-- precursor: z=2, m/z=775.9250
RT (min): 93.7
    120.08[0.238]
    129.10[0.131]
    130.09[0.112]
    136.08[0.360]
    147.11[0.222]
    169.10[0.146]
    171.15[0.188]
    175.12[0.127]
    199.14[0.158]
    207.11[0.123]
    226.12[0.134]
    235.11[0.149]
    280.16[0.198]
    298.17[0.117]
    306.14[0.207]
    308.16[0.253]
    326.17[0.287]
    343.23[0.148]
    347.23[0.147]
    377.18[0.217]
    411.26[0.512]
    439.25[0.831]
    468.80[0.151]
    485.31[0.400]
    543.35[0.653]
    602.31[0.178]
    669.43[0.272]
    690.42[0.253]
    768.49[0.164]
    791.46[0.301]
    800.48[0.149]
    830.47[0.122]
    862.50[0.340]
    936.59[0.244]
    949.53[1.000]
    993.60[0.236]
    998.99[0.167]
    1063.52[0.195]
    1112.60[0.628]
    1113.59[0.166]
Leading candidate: [Gln->pyro-Glu]-QTLLYSATFPVTVK
Estimated confidence: secure, 99%
PTMs: cyclisation to pyroglutamate on the N-terminus; Mass error: -2.4 ppm; Share of listed intensity explained: 62%; Protein: RNA helicase (Mp_7g14570, A0AAF6BZL1); Position in protein: 316-329; Protein's organism: Marchantia polymorpha; Measured neutral mass: 1549.835 Da; Residues the ladder does not order: Q1-L3, P10-V11, T12-V13
Labelled peaks: 120.08 (Imm-F), 129.10 (y1-H2O), 130.09 (y1-NH3), 136.08 (Imm-Y), 147.11 (y1), 298.17 (a3), 308.16 (b3-H2O), 326.17 (b3), 347.23 (y3), 411.26 (a4), 439.25 (b4), 543.35 (y5), 602.31 (b5), 690.42 (y6), 791.46 (y7), 862.50 (y8), 949.53 (y9), 1112.60 (y10)

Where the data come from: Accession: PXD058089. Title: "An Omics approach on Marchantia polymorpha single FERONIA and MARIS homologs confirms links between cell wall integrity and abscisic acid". This sample is of Marchantia polymorpha origin. Sample conditions: run type: fraction series; material: thallus with rhizoids; pooled conditions: Tak-1, Tak-2, Mpfer-1, Mpmri-1; extract: strong cation exchange fractionation; fraction: SCX fraction 6. Digestion enzyme: trypsin. Precursors were fragmented using HCD; instrument: Q Exactive Plus.